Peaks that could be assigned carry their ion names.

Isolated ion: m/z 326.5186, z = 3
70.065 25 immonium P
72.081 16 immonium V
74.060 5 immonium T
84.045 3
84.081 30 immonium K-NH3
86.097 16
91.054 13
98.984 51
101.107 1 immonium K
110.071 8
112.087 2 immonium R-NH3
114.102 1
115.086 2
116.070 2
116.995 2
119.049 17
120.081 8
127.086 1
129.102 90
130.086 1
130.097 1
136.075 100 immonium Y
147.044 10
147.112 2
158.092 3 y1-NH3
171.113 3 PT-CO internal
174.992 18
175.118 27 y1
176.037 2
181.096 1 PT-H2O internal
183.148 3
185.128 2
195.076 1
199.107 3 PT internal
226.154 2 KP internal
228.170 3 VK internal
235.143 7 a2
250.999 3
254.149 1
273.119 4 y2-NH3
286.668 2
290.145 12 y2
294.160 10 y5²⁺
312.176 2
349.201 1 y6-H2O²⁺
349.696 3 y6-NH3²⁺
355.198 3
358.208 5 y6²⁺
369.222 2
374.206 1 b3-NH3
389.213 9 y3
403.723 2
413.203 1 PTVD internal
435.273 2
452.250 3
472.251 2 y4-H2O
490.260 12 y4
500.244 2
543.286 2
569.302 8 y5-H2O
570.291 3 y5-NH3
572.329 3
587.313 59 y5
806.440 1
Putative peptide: YVKPTVDR, probability 0.99
PTMs: none; Formula: C44H72N12O13; Monoisotopic mass: 976.5342 Da; Explained intensity: 56%; Cleavages seen: 6 of 7; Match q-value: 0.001; Source protein: PLIN2 (MEDL_52588, A0A8S3UGE5); Position in protein: 68-75; Organism: Mytilus edulis; Neutral mass: 976.534 Da

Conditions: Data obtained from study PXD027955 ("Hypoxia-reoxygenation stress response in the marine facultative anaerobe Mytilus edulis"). Material from Mytilus edulis was analysed. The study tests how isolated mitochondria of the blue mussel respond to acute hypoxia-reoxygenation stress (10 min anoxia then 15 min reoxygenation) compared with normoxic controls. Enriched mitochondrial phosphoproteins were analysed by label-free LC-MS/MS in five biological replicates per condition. Proteins were proteolysed with trypsin. Instrument: Q Exactive.